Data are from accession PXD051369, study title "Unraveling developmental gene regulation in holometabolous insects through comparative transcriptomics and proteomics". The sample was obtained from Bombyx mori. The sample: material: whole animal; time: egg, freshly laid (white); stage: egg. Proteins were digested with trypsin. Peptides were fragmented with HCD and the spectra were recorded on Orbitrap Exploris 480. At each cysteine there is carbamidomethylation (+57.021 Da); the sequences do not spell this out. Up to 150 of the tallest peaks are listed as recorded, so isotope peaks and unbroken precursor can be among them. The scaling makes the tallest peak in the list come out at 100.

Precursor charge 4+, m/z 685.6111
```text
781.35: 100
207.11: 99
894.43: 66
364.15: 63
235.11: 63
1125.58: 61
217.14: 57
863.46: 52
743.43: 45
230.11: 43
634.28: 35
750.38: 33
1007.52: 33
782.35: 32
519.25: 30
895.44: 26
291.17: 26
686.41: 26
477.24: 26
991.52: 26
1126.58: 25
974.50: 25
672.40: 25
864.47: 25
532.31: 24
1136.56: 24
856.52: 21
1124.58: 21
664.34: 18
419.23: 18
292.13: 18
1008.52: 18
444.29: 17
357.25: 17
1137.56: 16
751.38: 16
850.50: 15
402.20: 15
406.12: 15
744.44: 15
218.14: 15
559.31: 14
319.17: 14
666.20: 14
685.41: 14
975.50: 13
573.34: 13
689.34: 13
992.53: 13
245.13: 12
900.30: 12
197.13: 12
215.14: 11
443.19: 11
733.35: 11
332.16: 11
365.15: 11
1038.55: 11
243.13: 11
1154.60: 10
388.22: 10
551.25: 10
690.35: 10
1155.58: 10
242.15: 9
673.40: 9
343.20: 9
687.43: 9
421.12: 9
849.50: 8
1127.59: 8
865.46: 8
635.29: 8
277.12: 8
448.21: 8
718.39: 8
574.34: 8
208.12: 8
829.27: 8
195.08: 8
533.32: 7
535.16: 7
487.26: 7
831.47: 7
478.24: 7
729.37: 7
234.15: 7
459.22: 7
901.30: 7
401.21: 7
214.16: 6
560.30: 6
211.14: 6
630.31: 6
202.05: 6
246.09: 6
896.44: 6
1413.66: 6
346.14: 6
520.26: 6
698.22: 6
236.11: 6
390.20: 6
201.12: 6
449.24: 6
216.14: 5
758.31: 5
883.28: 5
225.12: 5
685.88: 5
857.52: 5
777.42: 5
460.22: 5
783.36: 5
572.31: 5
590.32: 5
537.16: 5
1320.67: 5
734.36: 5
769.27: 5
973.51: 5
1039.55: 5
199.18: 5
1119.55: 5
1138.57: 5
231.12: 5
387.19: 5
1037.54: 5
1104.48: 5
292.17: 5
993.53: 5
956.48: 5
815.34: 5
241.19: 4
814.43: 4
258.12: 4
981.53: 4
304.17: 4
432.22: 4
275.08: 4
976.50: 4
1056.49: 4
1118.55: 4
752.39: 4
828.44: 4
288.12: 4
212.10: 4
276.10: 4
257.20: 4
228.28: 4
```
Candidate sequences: {"TQLTGEVVYNDHEVGLQIALDSPIK": 0.99}
Formula: C121H195N31O41
Mass error: +1.0 ppm
Share of listed intensity explained: 16%
Bonds covered: 12 of 24
Precursor neutral mass: 2738.415 Da
Order taken from the database: T1-Q2, T4-E6, N10-Q17, P23-K25
Peak identities:
743.43	y7+
230.11	b2+
991.52	b9+
974.50	b9-NH3+
672.40	y6+
856.52	y8+
444.29	y4+
357.25	y3+
744.44	y7+ iso1
559.31	y5+
975.50	b9-NH3+ iso1
992.53	b9+ iso1
673.40	y6+ iso1
343.20	b3+
729.37	b7+
630.31	b6+
857.52	y8+ iso1
973.51	b9-H2O+
231.12	b2+ iso1
993.53	b9+ iso2
956.48	y17++
976.50	b9-NH3+ iso2
828.44	b8+
212.10	b2-H2O+
Likely co-fragmented peptide: SFELLFDAEGSR [z=2] - b2+ 235.11, y3+ 319.17, b3+ 364.15, b4+ 477.24, y5+ 519.25, b5+ 590.32, y6+ 634.28, y7+ 781.35, y8+ 894.43, y9+ 1007.52, y10+ 1136.56